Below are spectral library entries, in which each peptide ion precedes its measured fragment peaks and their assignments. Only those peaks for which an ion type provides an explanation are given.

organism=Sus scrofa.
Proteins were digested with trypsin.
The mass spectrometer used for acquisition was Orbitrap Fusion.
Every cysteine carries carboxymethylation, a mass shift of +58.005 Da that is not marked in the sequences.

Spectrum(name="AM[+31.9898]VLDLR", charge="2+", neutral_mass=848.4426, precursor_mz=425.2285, mzs=[158.09, 175.12, 207.08, 235.08, 271.18, 288.21, 334.15, 403.23, 516.32, 615.39, 778.42], intensities=[5, 13, 34, 80, 3, 100, 7, 15, 33, 49, 9], ion=["y1-17", "y1", "a2", "b2", "y2-17", "y2", "b3", "y3", "y4", "y5", "y6"])
Chance of being right: 90%

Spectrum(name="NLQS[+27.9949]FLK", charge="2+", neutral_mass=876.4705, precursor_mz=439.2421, mzs=[101.07, 120.08, 129.10, 130.09, 147.11, 200.14, 211.11, 228.14, 235.11, 260.20, 263.11, 407.27, 504.25, 522.30, 632.35, 633.33, 650.36], intensities=[9, 51, 31, 24, 43, 100, 7, 12, 12, 28, 14, 35, 9, 32, 20, 57, 13], ion=["imm. Q", "imm. F", "y1-18", "y1-17", "y1", "a2", "b2-17", "b2", "internal S[+27.9949]F-28", "y2", "internal S[+27.9949]F", "y3", "internal LQS[+27.9949]F", "y4", "y5-18", "y5-17", "y5"])
Chance of being right: 90%

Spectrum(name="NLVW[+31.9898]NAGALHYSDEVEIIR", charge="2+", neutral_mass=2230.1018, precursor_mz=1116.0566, mzs=[175.12, 200.14, 228.14, 288.20, 318.15, 327.21, 401.29, 545.27, 730.35, 758.45, 835.43, 843.94, 873.48, 943.96, 960.51, 1002.51, 1090.57, 1107.07, 1123.58, 1260.64, 1373.72, 1444.75, 1501.78, 1572.82, 1686.87, 1904.94, 1905.94], intensities=[21, 27, 41, 11, 12, 43, 13, 10, 12, 33, 13, 54, 12, 22, 50, 30, 14, 45, 75, 100, 43, 13, 64, 29, 66, 11, 16], ion=["y1", "a2", "b2", "y2", "internal VW[+31.9898]", "b3", "y3", "b4", "b6", "y6", "y15-17(2+)", "y15(2+)", "y7", "y16-18(2+)", "y8", "y17(2+)", "b10-18", "precursor-18(2+)", "y9", "y10", "y11", "y12", "y13", "y14", "y15", "y16", "y16 M+1"])
Chance of being right: 90%

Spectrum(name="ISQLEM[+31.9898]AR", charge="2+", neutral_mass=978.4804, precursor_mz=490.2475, mzs=[101.07, 158.09, 173.13, 175.12, 201.13, 216.10, 229.13, 246.16, 311.17, 329.19, 381.19, 392.16, 406.17, 409.19, 520.22, 538.24, 634.29, 651.32, 761.37, 762.35, 779.38, 848.40, 866.41], intensities=[21, 4, 21, 17, 12, 17, 5, 9, 9, 5, 32, 5, 4, 25, 9, 60, 4, 93, 10, 27, 45, 11, 100], ion=["imm. Q", "y1-17", "a2", "y1", "b2", "internal SQ", "y2-17", "y2", "b3-18", "b3", "y6-18(2+)", "y3-17", "internal LEM[+31.9898]", "y3", "y4-18", "y4", "y5-17", "y5", "y6-18", "y6-17", "y6", "y7-18", "y7"])
Chance of being right: 90%